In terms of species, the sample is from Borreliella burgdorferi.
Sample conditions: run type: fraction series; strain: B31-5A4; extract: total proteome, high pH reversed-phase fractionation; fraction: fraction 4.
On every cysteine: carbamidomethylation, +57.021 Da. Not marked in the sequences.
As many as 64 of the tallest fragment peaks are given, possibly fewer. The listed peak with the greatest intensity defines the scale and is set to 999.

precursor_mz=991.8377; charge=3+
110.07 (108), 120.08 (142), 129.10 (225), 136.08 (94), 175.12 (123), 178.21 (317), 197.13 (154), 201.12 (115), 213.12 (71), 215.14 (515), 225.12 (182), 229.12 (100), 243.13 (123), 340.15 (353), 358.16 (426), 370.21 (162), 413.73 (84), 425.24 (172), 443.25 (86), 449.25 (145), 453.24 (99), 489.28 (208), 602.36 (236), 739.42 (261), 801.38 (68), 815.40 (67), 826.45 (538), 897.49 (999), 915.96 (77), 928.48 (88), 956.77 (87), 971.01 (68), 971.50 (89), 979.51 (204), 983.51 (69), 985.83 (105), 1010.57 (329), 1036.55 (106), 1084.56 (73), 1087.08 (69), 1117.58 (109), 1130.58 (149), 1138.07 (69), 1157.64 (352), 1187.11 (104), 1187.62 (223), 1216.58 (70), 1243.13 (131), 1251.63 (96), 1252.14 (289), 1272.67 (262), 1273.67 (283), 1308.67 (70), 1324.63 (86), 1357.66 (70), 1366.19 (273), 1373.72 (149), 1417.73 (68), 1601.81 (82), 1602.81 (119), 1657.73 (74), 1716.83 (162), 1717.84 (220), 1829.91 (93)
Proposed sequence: EIDIENSTIKIDNN[+0.9840]TDFIASHINLSR, 45%; or EIDIENSTIKIDN[+0.9840]NTDFIASHINLSR, 35%; or EIDIENSTIKIDNNTDFIASHINLSR isolated at M+1, 5%; or something else, 15%
Precursor neutral mass: 2972.491 Da
Ions assigned (top candidate):
- 110.07: imm. H
- 120.08: imm. F
- 175.12: y1+
- 201.12: internal LS
- 215.14: a2+
- 225.12: b2-H2O+
- 229.12: internal ID
- 243.13: b2+
- 340.15: b3-H2O+
- 358.16: b3+
- 370.21: y6++
- 413.73: y7++
- 449.25: y8++
- 453.24: b4-H2O+
- 489.28: y4+
- 602.36: y5+
- 739.42: y6+
- 801.38: b7+
- 826.45: y7+
- 897.49: y8+
- 915.96: y16++
- 971.01: y17-H2O++
- 971.50: y17-NH3++
- 985.83: precursor-H2O+++
- 1010.57: y9+
- 1036.55: y18++
- 1087.08: y19++
- 1130.58: y20++
- 1157.64: y10+
- 1187.62: y21++
- 1243.13: b22++
- 1252.14: y22++
- 1272.67: y11+
- 1273.67: y11+ M+1
- 1308.67: y23++
- 1357.66: y24-NH3++
- 1366.19: y24++
- 1373.72: y12+
- 1602.81: y14+
- 1717.84: y15+